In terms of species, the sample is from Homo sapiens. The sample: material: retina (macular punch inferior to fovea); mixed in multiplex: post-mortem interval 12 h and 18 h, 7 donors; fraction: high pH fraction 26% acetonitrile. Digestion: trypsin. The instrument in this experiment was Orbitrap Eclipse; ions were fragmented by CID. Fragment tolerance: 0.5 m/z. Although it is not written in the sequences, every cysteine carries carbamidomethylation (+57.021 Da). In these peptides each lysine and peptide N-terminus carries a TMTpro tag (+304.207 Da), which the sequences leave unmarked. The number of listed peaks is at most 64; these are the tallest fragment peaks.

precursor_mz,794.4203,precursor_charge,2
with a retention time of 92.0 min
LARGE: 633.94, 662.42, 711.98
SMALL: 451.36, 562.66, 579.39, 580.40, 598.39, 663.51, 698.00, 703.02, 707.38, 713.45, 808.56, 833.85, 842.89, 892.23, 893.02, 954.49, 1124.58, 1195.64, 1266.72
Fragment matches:
  633.94 b10²⁺
  954.49 b6
  1124.58 b8
  1195.64 b9
  1266.72 b10
Best match: ANDTTFGLAAGVF
ID confidence: very likely
Molecular formula: C66[13C]7H111N15[15N]2O22 | Intensity explained: 9% | Bond coverage: 4 of 12 | Measured neutral mass: 1586.826 Da | Specificity: one end was not made by the enzyme